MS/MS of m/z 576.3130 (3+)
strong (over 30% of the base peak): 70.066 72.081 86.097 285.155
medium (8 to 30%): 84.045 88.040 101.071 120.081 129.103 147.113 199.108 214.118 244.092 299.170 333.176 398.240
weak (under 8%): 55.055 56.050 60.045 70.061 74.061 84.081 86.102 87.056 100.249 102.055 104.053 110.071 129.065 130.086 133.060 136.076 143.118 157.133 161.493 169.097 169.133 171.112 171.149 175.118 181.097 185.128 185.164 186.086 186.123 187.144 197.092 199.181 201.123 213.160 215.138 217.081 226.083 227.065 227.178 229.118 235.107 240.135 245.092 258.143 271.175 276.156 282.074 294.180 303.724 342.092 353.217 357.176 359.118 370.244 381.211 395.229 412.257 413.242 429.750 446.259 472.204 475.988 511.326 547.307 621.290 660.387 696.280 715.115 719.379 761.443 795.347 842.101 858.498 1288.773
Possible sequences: {"VNALIDQDPTLTIGEK": 0.99}
PTMs: none
Formula: C75H127N19O27
Mass error: +1.3 ppm
Bonds covered: 12 of 15
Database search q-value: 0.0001
Source protein: DUF1542 domain-containing protein (FTRO_0010680, A0A3F3GW66)
Location: 88-103
Observed mass: 1725.917 Da
Order not shown by the fragments: V1-N2, D6-D8
Assignments: immonium P = 70.066 | immonium V = 72.081 | y1++ = 74.061 | immonium E-H2O = 84.045 | immonium K-NH3 = 84.081 | immonium L/I = 86.097 | immonium N = 87.056 | immonium D = 88.040 | immonium Q = 101.071 | immonium E = 102.055 | y1-H2O = 129.103 | y1-NH3 = 130.086 | internal IG-CO = 143.118 | y1 = 147.113 | internal AL-CO = 157.133 | internal IG = 171.112 | internal PT-H2O = 181.097 | internal AL = 185.128 | internal NA = 186.086 | a2 = 186.123 | internal TL-CO = 187.144 | b2-NH3 = 197.092 | internal PT = 199.108 | internal LI-CO = 199.181 | internal ID-CO = 201.123 | b2 = 214.118 | internal TL = 215.138 | internal LI = 227.178 | internal ID = 229.118 | internal DQ = 244.092 | y2-H2O = 258.143 | y2 = 276.156 | b3 = 285.155 | internal NAL = 299.170 | y3 = 333.176 | internal IDQ = 357.176 | internal DQD = 359.118 | a4 = 370.244 | b4-NH3 = 381.211 | b4 = 398.240 | internal NALI = 412.257 | internal ALID = 413.242 | y8++ = 429.750 | y4 = 446.259 | internal IDQD = 472.204 | b5 = 511.326 | y5 = 547.307 | y6 = 660.387 | y7 = 761.443 | y8 = 858.498

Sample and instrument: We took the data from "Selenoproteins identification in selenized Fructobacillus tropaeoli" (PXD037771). Sampled organism(s): Fructobacillus tropaeoli. The study examines how the lactic acid bacterium Fructobacillus tropaeoli CRL 2034 makes selenoproteins. Cells were grown with 0 or 5 ppm selenium, and their cell-free extracts were separated by size-exclusion chromatography with selenium detection by ICP-MS. The main selenium peak was then digested and analysed by shotgun proteomics. Sample conditions: strain: CRL 2034; material: cell-free extract; medium: MRSf; time: 24 h growth; extract: size-exclusion chromatography selenium peak fraction, trypsin digest. The proteins were cleaved with trypsin. Peptides were fragmented with HCD and the spectra were recorded on Q Exactive HF.